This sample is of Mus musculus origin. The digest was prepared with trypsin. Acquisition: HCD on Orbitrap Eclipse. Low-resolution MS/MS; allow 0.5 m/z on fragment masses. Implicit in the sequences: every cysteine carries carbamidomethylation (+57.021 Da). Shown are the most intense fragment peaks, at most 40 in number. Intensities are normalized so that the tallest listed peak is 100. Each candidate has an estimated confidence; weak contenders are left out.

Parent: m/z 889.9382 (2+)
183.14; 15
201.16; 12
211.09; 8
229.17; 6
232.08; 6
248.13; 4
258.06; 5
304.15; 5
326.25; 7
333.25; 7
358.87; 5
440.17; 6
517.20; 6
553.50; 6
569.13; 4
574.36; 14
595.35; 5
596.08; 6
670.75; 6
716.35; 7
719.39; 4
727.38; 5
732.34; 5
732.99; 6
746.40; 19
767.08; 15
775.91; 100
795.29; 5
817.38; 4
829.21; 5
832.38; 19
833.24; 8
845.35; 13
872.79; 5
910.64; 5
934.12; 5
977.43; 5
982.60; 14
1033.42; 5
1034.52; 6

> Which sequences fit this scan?
1. DLPINDEHVTAGPSWK [very strong, 99%]

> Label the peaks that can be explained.
a2 = 201.16 | b2-H2O = 211.09 | b2 = 229.17 | b3 = 326.25 | y2 = 333.25 | y5 = 574.36 | y13 2+ = 727.38 | y7 = 746.40 | y14-H2O 2+ = 767.08 | y14 2+ = 775.91 | y15 2+ = 832.38 | y8 = 845.35 | y9 = 982.60 | b9 = 1033.42

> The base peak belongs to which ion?
The ion observed at m/z 775.91 is y14 2+. It represents the last 14 residues (PINDEHVTAGPSWK), charge 2+.

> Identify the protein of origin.
Cyclin-A2 (Ccna2, P51943), residues 68 to 83.